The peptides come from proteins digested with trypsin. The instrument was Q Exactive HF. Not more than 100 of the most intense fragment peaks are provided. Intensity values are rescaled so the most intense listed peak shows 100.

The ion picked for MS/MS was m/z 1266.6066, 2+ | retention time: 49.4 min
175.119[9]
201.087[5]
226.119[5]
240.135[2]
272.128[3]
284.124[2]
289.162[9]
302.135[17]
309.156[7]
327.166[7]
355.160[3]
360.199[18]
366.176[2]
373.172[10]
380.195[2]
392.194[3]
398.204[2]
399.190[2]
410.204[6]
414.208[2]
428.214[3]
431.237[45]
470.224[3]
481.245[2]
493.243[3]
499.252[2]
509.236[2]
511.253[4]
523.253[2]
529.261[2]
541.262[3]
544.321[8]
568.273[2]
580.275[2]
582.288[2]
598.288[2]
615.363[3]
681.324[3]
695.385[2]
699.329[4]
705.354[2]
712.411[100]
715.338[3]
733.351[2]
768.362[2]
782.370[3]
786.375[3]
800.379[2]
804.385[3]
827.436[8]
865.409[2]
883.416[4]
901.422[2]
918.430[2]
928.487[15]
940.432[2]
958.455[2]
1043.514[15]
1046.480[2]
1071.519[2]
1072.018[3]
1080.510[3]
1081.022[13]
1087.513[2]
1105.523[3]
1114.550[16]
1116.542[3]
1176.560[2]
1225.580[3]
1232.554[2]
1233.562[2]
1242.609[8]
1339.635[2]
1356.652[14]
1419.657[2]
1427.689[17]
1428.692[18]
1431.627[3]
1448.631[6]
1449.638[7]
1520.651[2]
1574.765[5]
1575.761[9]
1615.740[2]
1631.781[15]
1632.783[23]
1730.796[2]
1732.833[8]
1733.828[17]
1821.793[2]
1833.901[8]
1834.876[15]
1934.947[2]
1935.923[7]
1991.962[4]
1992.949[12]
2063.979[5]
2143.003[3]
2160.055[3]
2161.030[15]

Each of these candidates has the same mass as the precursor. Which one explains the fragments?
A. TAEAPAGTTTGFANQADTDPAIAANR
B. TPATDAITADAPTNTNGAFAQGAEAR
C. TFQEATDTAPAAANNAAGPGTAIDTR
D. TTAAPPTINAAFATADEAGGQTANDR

A = TAEAPAGTTTGFANQADTDPAIAANR. The b and y ions that match come to 29 for A, 2 for B, 1 for C and 1 for D.

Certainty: 99%
Labelled peaks:
* 175.12 = y(1)+
* 201.09 = int(AE)
* 226.12 = int(PAG)
* 240.14 = int(APA)
* 284.12 = b(3)-H2O+
* 289.16 = y(2)+
* 302.14 = b(3)+
* 327.17 = int(PAGT)
* 355.16 = b(4)-H2O+
* 360.20 = y(3)+
* 373.17 = b(4)+
* 414.21 = y(4)-NH3+
* 428.21 = int(PAGTT)
* 431.24 = y(4)+
* 470.22 = b(5)+
* 523.25 = b(6)-H2O+
* 529.26 = int(PAGTTT)
* 541.26 = b(6)+
* 544.32 = y(5)+
* 580.28 = b(7)-H2O+
* 598.29 = b(7)+
* 615.36 = y(6)+
* 681.32 = b(8)-H2O+
* 695.39 = y(7)-NH3+
* 699.33 = b(8)+
* 712.41 = y(7)+
* 782.37 = b(9)-H2O+
* 800.38 = b(9)+
* 827.44 = y(8)+
* 883.42 = b(10)-H2O+
* 901.42 = b(10)+
* 928.49 = y(9)+
* 940.43 = b(11)-H2O+
* 958.46 = b(11)+
* 1043.51 = y(10)+
* 1071.52 = y(22)-H2O++
* 1072.02 = y(22)-NH3++
* 1087.51 = b(12)-H2O+
* 1105.52 = b(12)+
* 1114.55 = y(11)+
* 1176.56 = b(13)+
* 1225.58 = y(12)-NH3+
* 1242.61 = y(12)+
* 1339.64 = y(13)-NH3+
* 1356.65 = y(13)+
* 1427.69 = y(14)+
* 1428.69 = y(14)+ 13C
* 1574.77 = y(15)+
* 1575.76 = y(15)+ 13C
* 1631.78 = y(16)+
* 1632.78 = y(16)+ 13C
* 1732.83 = y(17)+
* 1733.83 = y(17)+ 13C
* 1991.96 = y(20)+
* 2143.00 = y(22)-NH3+